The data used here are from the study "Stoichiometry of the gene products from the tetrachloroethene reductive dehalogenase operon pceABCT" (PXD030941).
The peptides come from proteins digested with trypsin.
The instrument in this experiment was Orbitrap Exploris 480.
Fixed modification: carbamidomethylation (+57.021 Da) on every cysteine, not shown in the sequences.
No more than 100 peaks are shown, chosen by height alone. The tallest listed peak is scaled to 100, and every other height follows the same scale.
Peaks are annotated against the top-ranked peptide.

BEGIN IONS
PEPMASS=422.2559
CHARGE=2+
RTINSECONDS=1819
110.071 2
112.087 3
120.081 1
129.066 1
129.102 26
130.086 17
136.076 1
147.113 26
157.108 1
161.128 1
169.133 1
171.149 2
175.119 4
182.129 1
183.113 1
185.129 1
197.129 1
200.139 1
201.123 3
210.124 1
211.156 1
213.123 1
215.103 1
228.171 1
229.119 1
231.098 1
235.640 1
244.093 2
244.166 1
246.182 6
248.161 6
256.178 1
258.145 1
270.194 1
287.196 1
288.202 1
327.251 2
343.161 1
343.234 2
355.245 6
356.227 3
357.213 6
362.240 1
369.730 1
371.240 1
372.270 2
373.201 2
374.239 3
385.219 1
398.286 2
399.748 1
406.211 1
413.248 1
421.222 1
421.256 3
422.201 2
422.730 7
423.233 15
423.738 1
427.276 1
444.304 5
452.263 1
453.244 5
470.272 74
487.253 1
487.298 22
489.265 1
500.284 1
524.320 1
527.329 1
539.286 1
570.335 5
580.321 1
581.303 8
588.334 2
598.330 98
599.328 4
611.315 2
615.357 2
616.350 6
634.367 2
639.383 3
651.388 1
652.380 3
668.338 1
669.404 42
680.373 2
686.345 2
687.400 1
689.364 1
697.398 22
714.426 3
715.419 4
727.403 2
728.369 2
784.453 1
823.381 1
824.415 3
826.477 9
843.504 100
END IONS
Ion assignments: y1 = 147.113 | y2 = 246.182 | y3 = 374.239 | y4 = 489.265 | y5 = 588.334 | y6 = 687.400 | b2 = 256.178 | b3 = 355.245 | b4 = 470.272 | b4++ = 235.640 | b5 = 598.330 | b6 = 697.398 | y1-H2O = 129.102 | y1-NH3 = 130.086 | y2-H2O = 228.171 | y3-H2O = 356.227 | y3-NH3 = 357.213 | b4-H2O = 452.263 | b4-NH3 = 453.244 | b5-H2O = 580.321 | b5-NH3 = 581.303 | b6-NH3 = 680.373 | a3 = 327.251 | a5 = 570.335 | a6 = 669.404 | prec-H2O++ = 413.248 | prec = 843.504 | internal-VD = 215.103 | internal-DQ = 244.093 | internal-VDQ = 343.161 | imm. R-NH3 = 112.087 | b5 13C = 599.328
Assignment: RVVDQVK, confident, 99%
Elemental formula: C36H66N12O11
Error: -0.2 ppm
Explained intensity: 74%
Cleavages seen: 6 of 6
Measured neutral mass: 842.497 Da
Residues whose order the peaks leave open: none